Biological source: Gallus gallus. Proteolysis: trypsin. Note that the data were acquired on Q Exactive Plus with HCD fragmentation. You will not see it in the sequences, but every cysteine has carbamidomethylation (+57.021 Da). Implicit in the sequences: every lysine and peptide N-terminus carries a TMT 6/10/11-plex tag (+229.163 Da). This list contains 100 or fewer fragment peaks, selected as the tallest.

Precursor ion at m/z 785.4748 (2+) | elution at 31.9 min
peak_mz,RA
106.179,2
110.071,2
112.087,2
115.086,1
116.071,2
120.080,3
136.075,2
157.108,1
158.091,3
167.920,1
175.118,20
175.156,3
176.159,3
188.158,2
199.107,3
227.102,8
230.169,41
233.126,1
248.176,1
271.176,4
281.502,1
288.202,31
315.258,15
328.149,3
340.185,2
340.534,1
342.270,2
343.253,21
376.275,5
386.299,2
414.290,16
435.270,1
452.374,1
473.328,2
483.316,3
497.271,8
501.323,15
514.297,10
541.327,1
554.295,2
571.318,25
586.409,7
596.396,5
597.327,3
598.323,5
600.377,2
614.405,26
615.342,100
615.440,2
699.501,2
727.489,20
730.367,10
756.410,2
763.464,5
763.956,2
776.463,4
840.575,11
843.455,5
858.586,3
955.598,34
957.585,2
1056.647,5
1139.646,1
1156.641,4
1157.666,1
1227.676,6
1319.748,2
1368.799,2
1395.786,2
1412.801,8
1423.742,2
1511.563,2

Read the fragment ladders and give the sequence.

The neutral mass is 1568.935 Da for the 2+ precursor at m/z 785.4748.

For the y series, read from the C-terminus and start from water plus a proton (19.018):
y1 175.118: +156.100 = R
y2 288.202: +113.084 = L/I
y4 514.297: +226.095 = a gap consistent with E + P
y5 615.342: +101.045 = T
y6 730.367: +115.025 = maybe D
y7 843.455: +113.088 = L/I
From the end of the y ladder to the whole peptide (MH+): 726.49 = unidentified residues

In the b series, reading runs from the N-terminus and begins at a proton (1.007):
b1 343.253: +342.246 = L/I with the terminal +229.16
b2 414.290: +71.037 = A
b3 501.323: +87.033 = S
b4 614.405: +113.082 = L/I
b5 727.489: +113.084 = L/I
b6 840.575: +113.086 = L/I
b7 955.598: +115.023 = maybe D
b8 1056.647: +101.049 = T

Result: LASLLL[115.023 Da]T[226.095 Da]LR, incomplete where a mass is shown. I and L are not distinguished.

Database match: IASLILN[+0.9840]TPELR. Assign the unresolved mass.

115.023 = N[+0.9840] (calculated 115.027)
226.095 = PE (calculated 226.095)
Total: 1568.934 Da calculated, 1568.935 Da from the precursor.

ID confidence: very strong
Peak identities:
mz,ion
112.087,imm R-NH3
157.108,y1-H2O
158.091,y1-NH3
175.118,y1
199.107,internal TP
227.102,internal PE
230.169,whole tag
271.176,y2-NH3
288.202,y2
315.258,a1
328.149,internal TPE
340.185,internal PEL
343.253,b1
386.299,a2
414.290,b2
473.328,a3
483.316,b3-H2O
497.271,y4-NH3
501.323,b3
514.297,y4
586.409,a4
596.396,b4-H2O
597.327,y5-H2O
598.323,y5-NH3
614.405,b4
615.342,y5
727.489,b5
730.367,y6
776.463,p-H2O++
840.575,b6
843.455,y7
955.598,b7
1056.647,b8